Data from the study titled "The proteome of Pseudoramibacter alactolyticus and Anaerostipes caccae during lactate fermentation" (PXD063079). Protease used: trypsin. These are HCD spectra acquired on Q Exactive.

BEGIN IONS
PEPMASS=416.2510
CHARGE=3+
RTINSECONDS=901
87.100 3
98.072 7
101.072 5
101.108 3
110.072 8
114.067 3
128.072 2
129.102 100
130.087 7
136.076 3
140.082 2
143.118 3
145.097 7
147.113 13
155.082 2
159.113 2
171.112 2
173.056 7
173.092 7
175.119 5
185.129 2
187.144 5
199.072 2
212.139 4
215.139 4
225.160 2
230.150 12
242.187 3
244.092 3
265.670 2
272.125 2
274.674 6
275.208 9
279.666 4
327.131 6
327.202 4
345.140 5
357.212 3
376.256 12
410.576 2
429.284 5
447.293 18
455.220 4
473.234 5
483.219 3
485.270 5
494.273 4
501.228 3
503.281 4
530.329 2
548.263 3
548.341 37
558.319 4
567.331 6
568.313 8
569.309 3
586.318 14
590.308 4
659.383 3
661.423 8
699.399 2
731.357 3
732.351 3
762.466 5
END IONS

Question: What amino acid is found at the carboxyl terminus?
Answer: K (lysine).

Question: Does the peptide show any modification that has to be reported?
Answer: No modifications to list.

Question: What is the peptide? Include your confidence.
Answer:
1. LKDGATLTATKK (0.99)

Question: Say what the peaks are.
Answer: y1 = 147.113, y2 = 275.208, y3 = 376.256, y4 = 447.293, y5 = 548.341, y5²⁺ = 274.674, y6 = 661.423, y7 = 762.466, y10²⁺ = 503.281, y11²⁺ = 567.331, b2 = 242.187, b3 = 357.212, b5 = 485.270, b6 = 586.318, b7 = 699.399, y1-H2O = 129.102, y1-NH3 = 130.087, y4-H2O = 429.284, y5-H2O = 530.329, y5-H2O²⁺ = 265.670, y10-H2O²⁺ = 494.273, y11-H2O²⁺ = 558.319, b2-NH3 = 225.160, b6-H2O = 568.313, prec-NH3³⁺ = 410.576, internal AT-CO = 145.097, internal AT-H2O = 155.082, internal DG = 173.056, internal AT = 173.092, internal TL-CO = 187.144, internal TK-H2O = 212.139, internal TL = 215.139, internal TK = 230.150, internal DGA = 244.092, internal DGAT = 345.140, imm. K = 101.108

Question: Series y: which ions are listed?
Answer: y1, y2, y3, y4, y5, y6, y7, y10 and y11.

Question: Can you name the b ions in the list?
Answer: b2, b3, b5, b6 and b7.

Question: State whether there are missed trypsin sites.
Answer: 2 missed, following K2 and K11.

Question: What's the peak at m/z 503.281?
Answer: It is y10²⁺ at m/z 503.281: the last 10 residues (DGATLTATKK), charge 2+.